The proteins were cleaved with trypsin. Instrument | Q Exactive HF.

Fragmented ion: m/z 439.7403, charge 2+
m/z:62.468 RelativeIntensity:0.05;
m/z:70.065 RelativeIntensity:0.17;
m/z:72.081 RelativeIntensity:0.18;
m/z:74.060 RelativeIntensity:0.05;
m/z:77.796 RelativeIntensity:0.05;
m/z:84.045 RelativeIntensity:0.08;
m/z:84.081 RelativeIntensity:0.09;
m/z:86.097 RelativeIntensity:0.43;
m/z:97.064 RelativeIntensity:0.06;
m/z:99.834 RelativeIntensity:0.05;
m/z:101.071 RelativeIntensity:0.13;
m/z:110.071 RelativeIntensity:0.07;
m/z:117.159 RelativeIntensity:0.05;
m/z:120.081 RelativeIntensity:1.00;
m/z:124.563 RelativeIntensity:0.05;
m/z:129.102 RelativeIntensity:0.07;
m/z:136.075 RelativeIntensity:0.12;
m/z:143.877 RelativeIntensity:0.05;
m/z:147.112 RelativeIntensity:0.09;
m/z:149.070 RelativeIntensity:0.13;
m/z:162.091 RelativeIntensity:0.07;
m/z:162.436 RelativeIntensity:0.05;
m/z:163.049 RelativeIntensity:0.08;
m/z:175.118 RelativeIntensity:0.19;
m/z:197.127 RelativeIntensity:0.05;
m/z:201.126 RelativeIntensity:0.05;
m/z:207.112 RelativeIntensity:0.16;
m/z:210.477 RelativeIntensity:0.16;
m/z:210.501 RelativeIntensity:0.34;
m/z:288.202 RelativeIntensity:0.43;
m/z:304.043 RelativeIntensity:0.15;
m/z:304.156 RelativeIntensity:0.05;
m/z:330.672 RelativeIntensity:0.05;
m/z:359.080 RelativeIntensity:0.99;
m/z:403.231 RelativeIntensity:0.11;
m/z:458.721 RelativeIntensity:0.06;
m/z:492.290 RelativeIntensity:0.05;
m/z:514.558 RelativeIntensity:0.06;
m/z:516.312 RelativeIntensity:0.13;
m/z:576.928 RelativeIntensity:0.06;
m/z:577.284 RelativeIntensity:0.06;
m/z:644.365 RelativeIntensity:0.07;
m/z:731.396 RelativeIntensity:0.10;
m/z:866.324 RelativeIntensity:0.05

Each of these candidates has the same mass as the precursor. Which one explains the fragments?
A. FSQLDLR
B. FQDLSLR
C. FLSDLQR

Candidate A: FSQLDLR. Matching b and y ions: 6 for A, 3 for B and 2 for C.

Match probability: 98%
Ions assigned:
ion	m/z
y1	175.118
y2	288.202
y3	403.231
y4	516.312
y5	644.365
y6	731.396
a2	207.112
Q-NH3 immonium	84.045
L/I immonium	86.097
Q immonium	101.071
F immonium	120.081